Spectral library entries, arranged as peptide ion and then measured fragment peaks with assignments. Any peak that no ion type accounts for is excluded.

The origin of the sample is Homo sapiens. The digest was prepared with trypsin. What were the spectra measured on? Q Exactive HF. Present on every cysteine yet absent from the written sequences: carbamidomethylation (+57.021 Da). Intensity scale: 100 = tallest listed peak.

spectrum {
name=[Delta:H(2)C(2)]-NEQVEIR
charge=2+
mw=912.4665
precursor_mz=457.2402
# ProductMz	RelativeIntensity	annotation
72.0812	37.4	immonium V
84.0448	18.9	immonium E-18
86.0968	100.0	immonium L/I
87.0554	7.8	immonium N
101.0713	14.3	immonium Q
102.0552	33.2	immonium E
113.0712	26.1	a1
141.0655	7.7	b1
158.0919	10.3	y1-17
175.1189	43.0	y1
242.1127	21.2	a2
270.1082	26.5	b2
288.2027	49.1	y2
399.2336	12.7	y3-18
417.2445	35.0	y3
516.3137	44.3	y4
627.3424	9.7	y5-17
644.3724	30.9	y5
}
Confidence: 90%

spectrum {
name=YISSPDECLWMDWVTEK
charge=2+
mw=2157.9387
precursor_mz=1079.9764
# ProductMz	RelativeIntensity	annotation
159.0919	19.8	immonium W
213.0880	13.7	internal PD
249.1596	100.0	a2
258.1453	9.2	y2-18
276.1557	7.8	y2
277.1533	41.5	b2
342.1298	19.4	internal PDE
346.1775	10.9	b3-18
364.1844	12.2	b3
377.2033	43.6	y3
433.2087	7.8	b4-18
476.2690	19.0	y4
502.1598	7.8	internal PDEC
615.2416	8.7	internal PDECL
662.3538	29.3	y5
777.3753	27.8	y6
801.3254	8.6	internal PDECLW
908.4202	35.9	y7
1094.4879	40.1	y8
1207.5842	13.4	y9
1367.6033	15.4	y10
1496.6493	12.6	y11
1708.7251	37.5	y13
1882.7853	16.4	y15
}
Confidence: 99%